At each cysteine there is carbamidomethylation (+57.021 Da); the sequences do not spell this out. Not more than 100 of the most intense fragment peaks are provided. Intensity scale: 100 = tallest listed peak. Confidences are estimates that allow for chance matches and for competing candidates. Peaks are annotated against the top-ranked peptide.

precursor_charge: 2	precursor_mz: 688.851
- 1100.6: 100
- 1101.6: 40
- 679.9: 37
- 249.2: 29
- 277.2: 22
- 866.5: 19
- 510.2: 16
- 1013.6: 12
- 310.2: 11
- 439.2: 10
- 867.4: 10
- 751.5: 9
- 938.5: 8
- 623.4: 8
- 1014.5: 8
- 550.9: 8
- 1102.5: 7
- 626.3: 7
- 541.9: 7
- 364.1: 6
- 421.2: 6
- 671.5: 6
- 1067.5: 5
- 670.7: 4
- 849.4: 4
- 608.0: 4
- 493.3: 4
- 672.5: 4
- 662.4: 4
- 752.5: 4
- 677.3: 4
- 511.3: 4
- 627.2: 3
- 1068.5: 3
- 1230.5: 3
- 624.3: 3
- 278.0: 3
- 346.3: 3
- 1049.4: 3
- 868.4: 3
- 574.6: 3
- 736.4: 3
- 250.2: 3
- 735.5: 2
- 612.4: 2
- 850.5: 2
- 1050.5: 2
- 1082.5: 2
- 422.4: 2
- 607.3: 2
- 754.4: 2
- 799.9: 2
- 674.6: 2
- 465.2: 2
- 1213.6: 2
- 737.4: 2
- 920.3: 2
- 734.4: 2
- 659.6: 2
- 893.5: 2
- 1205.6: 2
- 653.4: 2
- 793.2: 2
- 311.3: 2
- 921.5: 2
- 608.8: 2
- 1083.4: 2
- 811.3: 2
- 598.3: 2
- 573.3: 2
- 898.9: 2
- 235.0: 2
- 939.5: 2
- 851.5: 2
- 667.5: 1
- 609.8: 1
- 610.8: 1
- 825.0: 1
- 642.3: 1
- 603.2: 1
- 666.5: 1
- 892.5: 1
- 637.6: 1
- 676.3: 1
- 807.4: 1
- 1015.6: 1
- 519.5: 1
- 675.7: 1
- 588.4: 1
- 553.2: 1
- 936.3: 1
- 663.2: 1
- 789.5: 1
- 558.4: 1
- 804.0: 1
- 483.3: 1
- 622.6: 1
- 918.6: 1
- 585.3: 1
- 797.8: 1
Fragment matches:
310.2 y2 +YK
439.2 y3 +E
510.2 y4 +A
623.4 y5 +I
751.5 y6 +Q
866.5 y7 +D
1013.6 y8 +F
1100.6 y9 +S
550.9 y9^2
607.3 y10^2 +L
277.2 b2 +YL
364.1 b3 +S
511.3 b4 +F
626.3 b5 +D
754.4 b6 +Q
938.5 b8 +IA
1067.5 b9 +E
1230.5 b10 +Y
421.2 y3-H2O
1082.5 y9-H2O
346.3 b3-H2O
736.4 b6-H2O
249.2 a2
679.9 precursor-H2O^2
422.4 y3-H2O isotope
624.3 y5 isotope
627.2 b5 isotope
752.5 y6 isotope
939.5 b8 isotope
1014.5 y8 isotope
1068.5 b9 isotope
1083.4 y9-H2O isotope
1101.6 y9 isotope
Sequences that fit:
1. YLSFDQIAEYK | 0.99
PTMs: none; Molecular formula: C65H93N13O20; Monoisotopic mass: 1375.6660 Da; Share of listed intensity explained: 73%; Bond coverage: 10 of 10; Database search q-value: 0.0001; Precursor neutral mass: 1375.687 Da

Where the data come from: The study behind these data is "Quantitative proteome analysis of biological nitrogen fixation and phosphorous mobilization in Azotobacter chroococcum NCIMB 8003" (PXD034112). Proteolytic enzyme: trypsin. The fragmentation method was CID, and the measurements were made on Orbitrap Fusion. Fragments were measured at unit resolution, so match them within 0.5 m/z.